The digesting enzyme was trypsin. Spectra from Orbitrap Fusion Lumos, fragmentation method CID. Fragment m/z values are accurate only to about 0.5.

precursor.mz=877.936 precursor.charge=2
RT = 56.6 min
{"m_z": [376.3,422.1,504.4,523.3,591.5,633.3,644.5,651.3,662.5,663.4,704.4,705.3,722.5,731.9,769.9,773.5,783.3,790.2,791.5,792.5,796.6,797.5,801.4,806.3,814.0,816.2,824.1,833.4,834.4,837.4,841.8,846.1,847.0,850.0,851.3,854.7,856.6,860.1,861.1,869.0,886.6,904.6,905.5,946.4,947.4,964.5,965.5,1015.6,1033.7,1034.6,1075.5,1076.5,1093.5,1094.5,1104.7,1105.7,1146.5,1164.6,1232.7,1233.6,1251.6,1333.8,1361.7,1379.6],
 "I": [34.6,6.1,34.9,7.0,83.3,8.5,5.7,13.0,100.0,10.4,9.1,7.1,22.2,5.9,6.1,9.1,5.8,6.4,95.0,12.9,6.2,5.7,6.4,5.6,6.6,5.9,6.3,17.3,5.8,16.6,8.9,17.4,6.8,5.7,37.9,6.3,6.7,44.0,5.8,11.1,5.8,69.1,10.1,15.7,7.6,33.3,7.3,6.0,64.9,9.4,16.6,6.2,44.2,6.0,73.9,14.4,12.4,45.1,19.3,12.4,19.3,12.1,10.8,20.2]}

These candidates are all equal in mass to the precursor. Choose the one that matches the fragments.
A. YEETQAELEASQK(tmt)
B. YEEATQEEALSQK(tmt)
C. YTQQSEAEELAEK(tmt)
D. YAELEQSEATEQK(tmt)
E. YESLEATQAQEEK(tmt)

Pick A, YEETQAELEASQK(tmt).

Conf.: 99%
Identified fragments: 376.3 (y1), 422.1 (b3), 504.4 (y2), 523.3 (b4), 591.5 (y3), 633.3 (b5-H2O), 644.5 (y4-H2O), 651.3 (b5), 662.5 (y4), 663.4 (y4 isotope), 704.4 (b6-H2O), 731.9 (y11 2+), 773.5 (y5-H2O), 791.5 (y5), 792.5 (y5 isotope), 796.6 (y12 2+), 833.4 (b7-H2O), 851.3 (b7), 869.0 (p-H2O 2+), 886.6 (y6-H2O), 904.6 (y6), 905.5 (y6 isotope), 946.4 (b8-H2O), 964.5 (b8), 965.5 (b8 isotope), 1015.6 (y7-H2O), 1033.7 (y7), 1034.6 (y7 isotope), 1075.5 (b9-H2O), 1093.5 (b9), 1094.5 (b9 isotope), 1104.7 (y8), 1105.7 (y8 isotope), 1146.5 (b10-H2O), 1164.6 (b10), 1232.7 (y9), 1251.6 (b11), 1333.8 (y10), 1361.7 (b12-H2O), 1379.6 (b12)